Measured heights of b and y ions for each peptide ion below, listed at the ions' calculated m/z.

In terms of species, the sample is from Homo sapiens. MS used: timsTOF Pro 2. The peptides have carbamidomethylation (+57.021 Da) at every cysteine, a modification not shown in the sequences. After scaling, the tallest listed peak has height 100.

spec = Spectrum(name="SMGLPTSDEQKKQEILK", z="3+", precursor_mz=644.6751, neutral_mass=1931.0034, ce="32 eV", mz_array=np.array([276.101, 315.695, 373.281, 389.185, 502.324, 507.819, 572.340, 587.286, 630.382, 673.370, 723.894, 758.477, 772.420, 828.962, 857.473, 886.572, 918.387, 922.993, 1143.673]), intensity_array=np.array([19, 1, 15, 10, 8, 19, 10, 10, 17, 13, 23, 11, 100, 16, 41, 3, 12, 15, 7]), annotation=["b3", "y5++", "y3", "b4", "y4", "y8++", "y9++", "b6", "y5", "y11++", "y12++", "y6", "y13++", "y14++", "y15++", "y7", "b9", "y16++", "y9"])

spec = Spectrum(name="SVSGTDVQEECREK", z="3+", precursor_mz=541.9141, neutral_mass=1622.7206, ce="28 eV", mz_array=np.array([432.209, 539.253, 592.287, 596.767, 647.291, 675.801, 719.317, 721.330, 768.852, 850.372, 978.431, 1192.526]), intensity_array=np.array([43, 53, 43, 39, 55, 68, 100, 46, 47, 45, 50, 68]), annotation=["b5", "y8++", "y4", "y9++", "y10++", "y11++", "y12++", "y5", "y13++", "y6", "y7", "y9"])

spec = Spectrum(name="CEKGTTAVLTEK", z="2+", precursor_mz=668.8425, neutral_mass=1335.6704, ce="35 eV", mz_array=np.array([377.203, 418.175, 490.287, 576.245, 589.356, 748.329, 761.440, 847.398, 862.488, 919.509, 960.482, 1047.604, 1061.530, 1190.572]), intensity_array=np.array([49, 100, 86, 35, 60, 60, 59, 17, 62, 44, 17, 36, 54, 36]), annotation=["y3", "b3", "y4", "b5", "y5", "b7", "y7", "b8", "y8", "y9", "b9", "y10", "b10", "b11"])

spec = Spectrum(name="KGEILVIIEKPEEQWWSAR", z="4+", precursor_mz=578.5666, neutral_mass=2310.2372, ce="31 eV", mz_array=np.array([246.156, 333.188, 428.250, 519.267, 541.334, 610.884, 640.403, 658.823, 675.406, 705.347, 723.344, 739.927, 753.487, 779.886, 803.956, 833.405, 836.428, 866.571, 962.448, 995.614, 1091.490, 1188.543]), intensity_array=np.array([64, 100, 54, 92, 40, 49, 76, 48, 80, 29, 48, 38, 61, 36, 35, 40, 40, 55, 65, 20, 6, 28]), annotation=["y2", "y3", "b4", "y4", "b5", "b11++", "b6", "y10++", "b12++", "y5", "y11++", "b13++", "b7", "y12++", "b14++", "y6", "y13++", "b8", "y7", "b9", "y8", "y9"])

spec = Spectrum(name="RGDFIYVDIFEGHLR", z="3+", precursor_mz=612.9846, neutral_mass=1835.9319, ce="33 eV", mz_array=np.array([476.225, 482.283, 589.309, 611.326, 752.373, 758.394, 966.468, 986.505, 1085.574, 1248.637]), intensity_array=np.array([44, 50, 90, 73, 40, 75, 62, 46, 38, 100]), annotation=["b4", "y4", "b5", "y5", "b6", "y6", "b8", "y8", "y9", "y10"])

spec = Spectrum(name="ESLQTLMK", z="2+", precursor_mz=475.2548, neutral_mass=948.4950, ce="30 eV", mz_array=np.array([278.153, 391.237, 492.285, 620.344, 733.428, 803.397, 820.460]), intensity_array=np.array([100, 55, 81, 84, 55, 28, 86]), annotation=["y2", "y3", "y4", "y5", "y6", "b7", "y7"])

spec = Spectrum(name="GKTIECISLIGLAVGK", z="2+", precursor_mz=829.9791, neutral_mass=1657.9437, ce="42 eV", mz_array=np.array([204.134, 544.345, 857.545, 1172.634, 1259.703]), intensity_array=np.array([100, 30, 33, 33, 50]), annotation=["y2", "y6", "y9", "b11", "y12"])

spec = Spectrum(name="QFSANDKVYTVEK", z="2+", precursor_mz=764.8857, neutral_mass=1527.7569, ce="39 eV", mz_array=np.array([276.155, 363.166, 375.224, 434.203, 476.271, 639.335, 663.273, 738.403, 791.368, 866.498, 890.437, 981.525, 1053.500, 1095.568, 1154.548, 1166.605, 1253.616, 1253.637, 1382.659]), intensity_array=np.array([98, 68, 37, 77, 74, 74, 65, 55, 35, 50, 51, 17, 38, 55, 46, 53, 100, 72, 52]), annotation=["y2", "b3", "y3", "b4", "y4", "y5", "b6", "y6", "b7", "y7", "b8", "y8", "b9", "y9", "b10", "y10", "b11", "y11", "b12"])

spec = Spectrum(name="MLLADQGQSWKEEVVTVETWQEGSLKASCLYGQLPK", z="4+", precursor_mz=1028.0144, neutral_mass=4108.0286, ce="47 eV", mz_array=np.array([244.166, 245.132, 357.250, 358.216, 429.253, 533.273, 542.330, 544.280, 632.840, 672.339, 694.337, 705.393, 729.360, 758.859, 761.408, 808.393, 818.477, 825.930, 857.419, 857.927, 889.959, 908.451, 944.451, 957.985, 978.508, 982.999, 1022.506, 1033.522, 1065.540, 1073.030, 1098.044, 1130.530, 1136.577, 1147.578, 1166.070, 1198.102, 1247.636, 1258.625, 1297.170, 1361.691, 1377.756, 1387.667, 1426.213, 1516.710, 1521.809, 1615.778]), intensity_array=np.array([46, 73, 34, 45, 31, 17, 34, 43, 32, 31, 44, 47, 22, 52, 26, 45, 21, 29, 22, 44, 44, 29, 29, 30, 11, 30, 30, 93, 31, 43, 46, 5, 28, 54, 10, 100, 47, 45, 44, 28, 5, 21, 48, 5, 34, 24]), annotation=["y2", "b2", "y3", "b3", "b4", "y9++", "y5", "b5", "y11++", "b6", "b12++", "y6", "b7", "b13++", "y14++", "b14++", "y7", "y15++", "b8", "b15++", "y16++", "b16++", "b9", "b17++", "y8", "y17++", "b18++", "y18++", "y9", "b19++", "y19++", "b10", "y10", "y20++", "b20++", "y21++", "y22++", "b11", "y23++", "y24++", "y12", "b12", "y25++", "b13", "y14", "b14"])

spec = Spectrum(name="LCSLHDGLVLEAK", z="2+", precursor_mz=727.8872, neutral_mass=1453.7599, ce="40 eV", mz_array=np.array([218.150, 361.154, 559.345, 611.297, 726.324, 729.451, 783.345, 844.477, 896.429, 981.536, 995.498, 1108.582, 1181.652, 1237.625, 1308.662]), intensity_array=np.array([79, 59, 81, 49, 60, 100, 90, 71, 81, 72, 21, 22, 10, 77, 62]), annotation=["y2", "b3", "y5", "b5", "b6", "y7", "b7", "y8", "b8", "y9", "b9", "b10", "y11", "b11", "b12"])

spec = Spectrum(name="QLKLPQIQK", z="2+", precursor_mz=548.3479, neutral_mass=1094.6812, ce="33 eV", mz_array=np.array([483.329, 580.382, 613.367, 708.440, 726.451, 821.524, 854.546, 967.630]), intensity_array=np.array([23, 19, 100, 36, 55, 11, 20, 15]), annotation=["b4", "b5", "y5", "b6", "y6", "b7", "y7", "y8"])

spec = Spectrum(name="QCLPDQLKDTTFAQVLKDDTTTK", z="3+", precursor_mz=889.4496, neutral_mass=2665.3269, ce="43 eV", mz_array=np.array([402.181, 808.405, 1020.557, 1098.525, 1133.084, 1159.570, 1467.769]), intensity_array=np.array([70, 100, 70, 11, 100, 16, 63]), annotation=["b3", "y7", "y9", "b9", "y20++", "b20++", "y13"])

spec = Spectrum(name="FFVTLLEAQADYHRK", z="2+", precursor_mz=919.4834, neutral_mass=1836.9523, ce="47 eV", mz_array=np.array([295.144, 303.214, 394.213, 440.273, 495.260, 603.336, 608.344, 718.363, 721.428, 789.400, 850.471, 917.459, 921.508, 988.496, 1117.538, 1230.623, 1235.631, 1343.707, 1444.754]), intensity_array=np.array([85, 49, 100, 48, 89, 54, 91, 94, 93, 42, 53, 69, 54, 92, 55, 75, 79, 43, 37]), annotation=["b2", "y2", "b3", "y3", "b4", "y4", "b5", "y5", "b6", "y6", "b7", "y7", "b8", "y8", "y9", "y10", "b11", "y11", "y12"])